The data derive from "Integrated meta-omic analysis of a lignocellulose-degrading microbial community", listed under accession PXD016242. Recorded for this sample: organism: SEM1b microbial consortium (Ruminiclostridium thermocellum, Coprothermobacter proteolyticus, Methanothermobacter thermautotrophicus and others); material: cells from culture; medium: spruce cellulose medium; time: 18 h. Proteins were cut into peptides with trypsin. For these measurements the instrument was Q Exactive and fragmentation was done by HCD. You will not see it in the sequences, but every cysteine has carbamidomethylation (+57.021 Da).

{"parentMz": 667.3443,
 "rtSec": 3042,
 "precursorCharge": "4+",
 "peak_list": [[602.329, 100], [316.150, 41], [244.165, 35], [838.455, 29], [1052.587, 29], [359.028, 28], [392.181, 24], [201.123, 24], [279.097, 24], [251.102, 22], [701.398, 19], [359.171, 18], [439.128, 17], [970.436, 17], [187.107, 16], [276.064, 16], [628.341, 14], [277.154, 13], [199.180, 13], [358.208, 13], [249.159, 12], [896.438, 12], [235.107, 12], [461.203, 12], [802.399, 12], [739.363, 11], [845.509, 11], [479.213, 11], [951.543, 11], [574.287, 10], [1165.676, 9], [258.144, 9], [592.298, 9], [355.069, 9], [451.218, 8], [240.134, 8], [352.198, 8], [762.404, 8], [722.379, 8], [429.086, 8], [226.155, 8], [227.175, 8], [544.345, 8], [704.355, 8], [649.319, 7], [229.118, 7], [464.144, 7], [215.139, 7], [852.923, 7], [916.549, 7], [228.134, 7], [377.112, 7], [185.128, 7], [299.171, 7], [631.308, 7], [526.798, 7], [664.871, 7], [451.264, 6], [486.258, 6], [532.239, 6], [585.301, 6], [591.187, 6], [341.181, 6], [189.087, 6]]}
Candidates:
1. AVSLDYLLSTCDYITIHVPFNPK, 0.99
Modifications: only the fixed ones
Calculated monoisotopic mass: 2665.3462 Da
Matched intensity: 77%
Source protein: D-3-phosphoglycerate dehydrogenase (Cthe_3035, A3DJV2)
Protein positions: 185-207
Protein's organism: Acetivibrio thermocellus
Residues whose order the peaks leave open: A1-S3, L4-D5, P19-F20, P22-K23
Peak assignments: y2 at 244.165; y3 at 358.208; y5 at 602.329; y6 at 701.398; y7 at 838.455; y8 at 951.543; y9 at 1052.587; y9^2+ at 526.798; y10 at 1165.676; y11^2+ at 664.871; y12^2+ at 722.379; y13^2+ at 802.399; y14^2+ at 852.923; y15^2+ at 896.438; b3 at 258.144; b5 at 486.258; b6 at 649.319; b7 at 762.404; y2-H2O at 226.155; y3-NH3 at 341.181; y5-NH3 at 585.301; b3-H2O at 240.134; b6-H2O at 631.308; VS internal at 187.107; ST internal at 189.087; LL-CO internal at 199.180; SL internal at 201.123; IT internal at 215.139; LL internal at 227.175; LD internal at 229.118; YL-CO internal at 249.159; DY-CO internal at 251.102; CD internal at 276.064; YL internal at 277.154; DY internal at 279.097; SLD internal at 316.150; TIH internal at 352.198; PFN internal at 359.171; TCD internal at 377.112; LDY internal at 392.181; CDY internal at 439.128; TIHV internal at 451.264; STCD internal at 464.144; SLDY internal at 479.213